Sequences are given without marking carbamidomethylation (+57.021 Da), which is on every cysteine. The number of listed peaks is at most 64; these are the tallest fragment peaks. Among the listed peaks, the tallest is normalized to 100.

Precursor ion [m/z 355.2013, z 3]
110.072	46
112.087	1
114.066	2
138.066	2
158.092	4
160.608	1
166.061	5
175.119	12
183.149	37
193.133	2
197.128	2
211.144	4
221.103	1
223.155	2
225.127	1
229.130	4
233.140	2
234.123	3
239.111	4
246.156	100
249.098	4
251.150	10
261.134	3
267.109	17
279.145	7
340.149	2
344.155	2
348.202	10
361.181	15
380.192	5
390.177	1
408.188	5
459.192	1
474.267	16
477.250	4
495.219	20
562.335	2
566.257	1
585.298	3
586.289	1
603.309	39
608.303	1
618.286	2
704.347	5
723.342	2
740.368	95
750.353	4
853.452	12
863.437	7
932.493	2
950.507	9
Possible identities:
#1 IPIHELDAR (confidence 0.99)
PTMs: none
Monoisotopic mass: 1062.5822 Da
Precursor mass error: -0.1 ppm
Explained intensity: 88%
Backbone bonds with an ion: 8 of 8
Observed mass: 1062.582 Da
Peaks accounted for:
110.072,Imm-H
112.087,Imm-R-NH3
158.092,y1-NH3
175.119,y1
183.149,a2
193.133,b2-H2O
211.144,b2
223.155,internal-IH-CO
229.130,y2-NH3
239.111,internal-HE-CO
246.156,y2
249.098,internal-HE-H2O
251.150,internal-IH
267.109,internal-HE
344.155,y3-NH3
348.202,internal-PIH
361.181,y3
380.192,internal-IHE
474.267,y4
495.219,internal-HELD
585.298,y5-H2O
586.289,y5-NH3
603.309,y5
723.342,y6-NH3
740.368,y6
853.452,y7
932.493,y8-H2O
950.507,y8

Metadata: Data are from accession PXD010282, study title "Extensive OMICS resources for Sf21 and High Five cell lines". The study's record names Spodoptera frugiperda and Trichoplusia ni. Conditions of this sample: strain: Sf21; material: cells; extract: tryptic peptides, high pH reversed-phase prefractionated; method: MaxQuant Andromeda peak list, HCD FTMS. For digestion, trypsin was used. Multiply charged fragments may be listed at their singly charged m/z, since the data were charge-deconvoluted.